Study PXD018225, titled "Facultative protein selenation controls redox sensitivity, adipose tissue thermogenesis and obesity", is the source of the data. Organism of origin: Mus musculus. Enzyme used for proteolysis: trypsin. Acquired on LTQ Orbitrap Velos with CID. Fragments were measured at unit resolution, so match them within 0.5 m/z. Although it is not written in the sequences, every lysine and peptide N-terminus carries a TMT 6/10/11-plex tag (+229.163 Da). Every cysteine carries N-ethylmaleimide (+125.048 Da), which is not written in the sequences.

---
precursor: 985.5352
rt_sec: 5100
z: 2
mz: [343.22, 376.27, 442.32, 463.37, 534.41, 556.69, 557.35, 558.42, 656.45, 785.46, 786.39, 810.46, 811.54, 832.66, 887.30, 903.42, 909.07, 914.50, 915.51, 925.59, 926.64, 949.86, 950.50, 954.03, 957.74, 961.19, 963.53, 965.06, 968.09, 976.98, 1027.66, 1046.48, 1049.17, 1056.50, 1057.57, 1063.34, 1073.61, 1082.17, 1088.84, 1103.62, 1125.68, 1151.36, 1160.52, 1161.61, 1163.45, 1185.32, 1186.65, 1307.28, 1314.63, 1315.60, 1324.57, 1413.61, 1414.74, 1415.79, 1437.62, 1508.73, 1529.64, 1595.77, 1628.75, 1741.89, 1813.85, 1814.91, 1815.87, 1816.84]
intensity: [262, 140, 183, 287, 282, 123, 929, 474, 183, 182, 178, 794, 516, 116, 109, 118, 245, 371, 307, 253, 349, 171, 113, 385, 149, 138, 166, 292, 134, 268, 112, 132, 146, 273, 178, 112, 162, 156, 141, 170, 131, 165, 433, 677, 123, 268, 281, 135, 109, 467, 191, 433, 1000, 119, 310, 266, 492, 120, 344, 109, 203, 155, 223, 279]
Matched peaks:
557.35 b3
810.46 y5
811.54 y5 M+1
1160.52 b8
1413.61 y10
914.50 b6
463.37 y2 or y6 2+
534.41 y3
1056.50 y7
343.22 b1
925.59 y6
442.32 b2
656.45 b4
785.46 b5
1057.57 y7 M+1
376.27 y1
1314.63 y9
Leading candidate: LVDVEEMN(deam)YLASK
Conf.: 99%
Modifications: deamidation on N8; Chemical formula: C82[13C]8H146N16[15N]2O28S; Mass error: +3.8 ppm; Intensity explained: 35%; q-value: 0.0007; Protein match: Long-chain-fatty-acid--CoA ligase 1 (Acsl1, P41216); Protein positions: 492-504; Organism: Mus musculus